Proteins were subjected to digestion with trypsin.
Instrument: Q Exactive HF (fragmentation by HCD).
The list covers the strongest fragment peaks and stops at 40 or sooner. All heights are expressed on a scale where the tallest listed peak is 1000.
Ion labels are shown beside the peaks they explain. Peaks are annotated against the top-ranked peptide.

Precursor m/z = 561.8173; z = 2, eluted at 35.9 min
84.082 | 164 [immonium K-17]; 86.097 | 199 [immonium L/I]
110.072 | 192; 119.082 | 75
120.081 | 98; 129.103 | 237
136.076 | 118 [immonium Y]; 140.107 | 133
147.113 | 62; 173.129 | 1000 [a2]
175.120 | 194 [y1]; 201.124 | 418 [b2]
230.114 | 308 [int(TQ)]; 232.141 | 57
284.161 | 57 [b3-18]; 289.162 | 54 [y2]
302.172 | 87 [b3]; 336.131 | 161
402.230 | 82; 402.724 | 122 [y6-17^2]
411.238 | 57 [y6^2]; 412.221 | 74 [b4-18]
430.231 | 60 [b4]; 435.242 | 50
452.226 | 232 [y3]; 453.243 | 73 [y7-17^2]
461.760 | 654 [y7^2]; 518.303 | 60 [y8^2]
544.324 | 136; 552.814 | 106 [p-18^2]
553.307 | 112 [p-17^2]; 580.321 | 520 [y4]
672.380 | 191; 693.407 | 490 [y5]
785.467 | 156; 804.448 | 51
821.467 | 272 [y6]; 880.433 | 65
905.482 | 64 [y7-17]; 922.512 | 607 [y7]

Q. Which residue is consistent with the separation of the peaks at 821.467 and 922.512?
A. The spacing comes out at 101.045. That corresponds to threonine (T), residue mass 101.048.

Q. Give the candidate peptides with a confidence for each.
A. SITQIKYNR
Probability correct: 99%

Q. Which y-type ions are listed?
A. y1, y2, y3, y4, y5, y6, y7 and y8.